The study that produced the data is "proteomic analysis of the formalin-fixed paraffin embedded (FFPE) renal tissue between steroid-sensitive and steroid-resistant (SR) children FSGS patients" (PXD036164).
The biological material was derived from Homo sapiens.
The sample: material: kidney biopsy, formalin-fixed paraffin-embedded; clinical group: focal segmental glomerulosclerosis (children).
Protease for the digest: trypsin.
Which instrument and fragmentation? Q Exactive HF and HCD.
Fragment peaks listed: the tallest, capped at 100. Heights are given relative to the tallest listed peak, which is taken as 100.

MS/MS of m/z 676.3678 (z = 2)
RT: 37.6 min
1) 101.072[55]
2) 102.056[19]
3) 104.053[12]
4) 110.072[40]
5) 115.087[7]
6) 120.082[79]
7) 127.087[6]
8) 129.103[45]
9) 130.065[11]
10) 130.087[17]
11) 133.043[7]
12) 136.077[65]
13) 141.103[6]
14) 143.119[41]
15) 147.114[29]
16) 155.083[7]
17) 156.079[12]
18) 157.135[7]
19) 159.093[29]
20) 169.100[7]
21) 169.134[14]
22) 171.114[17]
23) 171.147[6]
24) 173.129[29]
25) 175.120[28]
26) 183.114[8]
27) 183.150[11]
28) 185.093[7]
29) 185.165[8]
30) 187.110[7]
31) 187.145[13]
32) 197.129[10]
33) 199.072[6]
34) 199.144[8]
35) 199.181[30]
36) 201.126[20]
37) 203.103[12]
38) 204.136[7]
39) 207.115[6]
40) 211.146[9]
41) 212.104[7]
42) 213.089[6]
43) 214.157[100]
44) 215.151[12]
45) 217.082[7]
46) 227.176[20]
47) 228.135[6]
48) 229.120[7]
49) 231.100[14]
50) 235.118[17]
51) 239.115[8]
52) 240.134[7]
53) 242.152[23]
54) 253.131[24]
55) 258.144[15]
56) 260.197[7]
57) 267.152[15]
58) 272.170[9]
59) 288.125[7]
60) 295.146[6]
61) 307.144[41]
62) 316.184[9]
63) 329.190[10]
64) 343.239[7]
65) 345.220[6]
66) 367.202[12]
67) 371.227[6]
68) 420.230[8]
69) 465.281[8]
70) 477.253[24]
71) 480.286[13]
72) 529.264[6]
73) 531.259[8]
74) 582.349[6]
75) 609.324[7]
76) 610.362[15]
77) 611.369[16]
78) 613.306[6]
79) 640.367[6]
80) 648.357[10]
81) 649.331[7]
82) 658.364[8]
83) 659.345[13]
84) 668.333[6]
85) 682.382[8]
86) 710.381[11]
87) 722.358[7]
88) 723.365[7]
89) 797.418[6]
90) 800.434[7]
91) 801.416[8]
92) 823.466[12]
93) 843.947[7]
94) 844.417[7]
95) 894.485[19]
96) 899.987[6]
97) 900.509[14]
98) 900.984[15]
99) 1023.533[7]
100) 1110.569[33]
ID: (+57.02)-ALSEALTELGYK
Posterior probability: 70%
Observed mass: 1350.721 Da
Labelled peaks: a2 (214.157), imm. Y (136.077), a1 (101.072), y1-H2O (129.103), y10 (1110.569), y1 (147.114), b2 (242.152), imm. E (102.056), y8 (894.485), y1-NH3 (130.087), y4 (480.286), y7 (823.466), y3 (367.202), y6 (710.381), y9 (1023.533), y5 (609.324), b5 (529.264)